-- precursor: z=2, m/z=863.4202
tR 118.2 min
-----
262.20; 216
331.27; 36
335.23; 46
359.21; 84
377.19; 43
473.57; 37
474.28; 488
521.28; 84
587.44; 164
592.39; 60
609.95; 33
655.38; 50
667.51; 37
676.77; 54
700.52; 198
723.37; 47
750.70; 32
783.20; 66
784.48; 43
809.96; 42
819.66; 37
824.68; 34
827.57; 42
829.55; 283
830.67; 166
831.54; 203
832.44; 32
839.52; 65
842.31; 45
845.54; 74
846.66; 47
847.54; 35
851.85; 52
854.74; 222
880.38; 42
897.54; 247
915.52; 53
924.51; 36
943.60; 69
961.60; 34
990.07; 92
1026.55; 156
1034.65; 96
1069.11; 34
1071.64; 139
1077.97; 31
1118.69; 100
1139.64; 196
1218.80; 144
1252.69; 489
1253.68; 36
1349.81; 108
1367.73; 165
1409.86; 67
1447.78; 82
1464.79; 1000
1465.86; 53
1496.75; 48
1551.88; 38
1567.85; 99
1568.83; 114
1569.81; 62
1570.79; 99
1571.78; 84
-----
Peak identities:
ion	m/z
y2	262.20
y3	377.19
y5	655.38
y7	897.54
y8	1026.55
y9	1139.64
y10	1252.69
y11	1367.73
b1	359.21
b2	474.28
b3	587.44
b4	700.52
b5	829.55
b6	943.60
b7	1071.64
b8	1218.80
b9	1349.81
b10	1464.79
b11	1551.88
y7-NH3	880.38
b10-NH3	1447.78
a1	331.27
a6	915.52
precursor-H2O++	854.74
b5 M+1	830.67
y10 M+1	1253.68
b10 M+1	1465.86
First choice: (+229.16)-EDILENQFMDSR - 99%
Mods: a TMT 6/10/11-plex tag on the N-terminus | Formula: C70[13C]4H117N18[15N]O26S | Theoretical neutral mass: 1724.8242 Da | Error: +0.9 ppm | Share of listed intensity explained: 69% | Protein: Glutathione S-transferase Mu 2 (GSTM2, P28161)

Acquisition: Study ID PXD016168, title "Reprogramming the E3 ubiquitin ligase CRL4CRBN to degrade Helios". Source species: Homo sapiens. enzyme=trypsin. Instrument = Orbitrap Fusion Lumos; fragmentation = CID. Fragments were measured at unit resolution, so match them within 0.5 m/z.